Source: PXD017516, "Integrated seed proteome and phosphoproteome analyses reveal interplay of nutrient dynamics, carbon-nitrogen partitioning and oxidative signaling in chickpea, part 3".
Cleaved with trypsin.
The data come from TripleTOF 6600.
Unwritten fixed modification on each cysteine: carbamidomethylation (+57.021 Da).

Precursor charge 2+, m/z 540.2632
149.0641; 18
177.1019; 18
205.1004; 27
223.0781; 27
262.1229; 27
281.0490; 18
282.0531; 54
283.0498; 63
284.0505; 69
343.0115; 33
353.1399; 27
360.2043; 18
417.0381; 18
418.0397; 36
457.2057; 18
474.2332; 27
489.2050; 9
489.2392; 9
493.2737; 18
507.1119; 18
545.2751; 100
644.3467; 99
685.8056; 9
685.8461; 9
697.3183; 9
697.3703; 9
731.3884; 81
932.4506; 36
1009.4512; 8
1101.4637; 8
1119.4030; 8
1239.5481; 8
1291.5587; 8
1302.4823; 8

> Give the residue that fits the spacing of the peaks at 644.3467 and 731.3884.
Subtraction gives 87.0417, which matches the residue mass of serine (S) (87.0320).

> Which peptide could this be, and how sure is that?
- FGGSSVANANR | 99%

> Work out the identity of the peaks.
[(360.2043, "y3"), (474.2332, "y4"), (545.2751, "y5"), (644.3467, "y6"), (731.3884, "y7"), (932.4506, "y10"), (205.1004, "b2"), (262.1229, "b3"), (177.1019, "a2")]

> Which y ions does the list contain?
y3, y4, y5, y6, y7 and y10.

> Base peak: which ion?
Identity of m/z 545.2751: y5 - the last 5 residues (ANANR), charge 1+.